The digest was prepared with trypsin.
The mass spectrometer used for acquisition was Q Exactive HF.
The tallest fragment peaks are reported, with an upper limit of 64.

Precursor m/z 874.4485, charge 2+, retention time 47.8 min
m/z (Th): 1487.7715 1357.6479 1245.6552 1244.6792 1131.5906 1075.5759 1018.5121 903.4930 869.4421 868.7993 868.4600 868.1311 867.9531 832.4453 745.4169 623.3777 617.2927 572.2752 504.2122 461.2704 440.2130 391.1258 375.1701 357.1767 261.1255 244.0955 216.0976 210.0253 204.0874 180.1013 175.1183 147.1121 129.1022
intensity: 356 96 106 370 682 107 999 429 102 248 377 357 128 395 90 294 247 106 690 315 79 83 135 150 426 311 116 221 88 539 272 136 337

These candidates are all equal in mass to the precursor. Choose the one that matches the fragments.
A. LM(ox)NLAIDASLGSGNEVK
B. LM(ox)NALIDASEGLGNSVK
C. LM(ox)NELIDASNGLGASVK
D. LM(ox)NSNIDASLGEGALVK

C = LM(ox)NELIDASNGLGASVK.

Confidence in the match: 99%
Peak assignments:
129.1022: y1-H2O
147.1121: y1
216.0976: GAS internal
261.1255: b2
357.1767: NEL internal
375.1701: b3
391.1258: M(ox)NE internal
440.2130: b4-CH4SO
461.2704: y5
504.2122: b4
617.2927: b5
745.4169: y8
832.4453: y9
903.4930: y10
1018.5121: y11
1131.5906: y12
1244.6792: y13
1487.7715: y15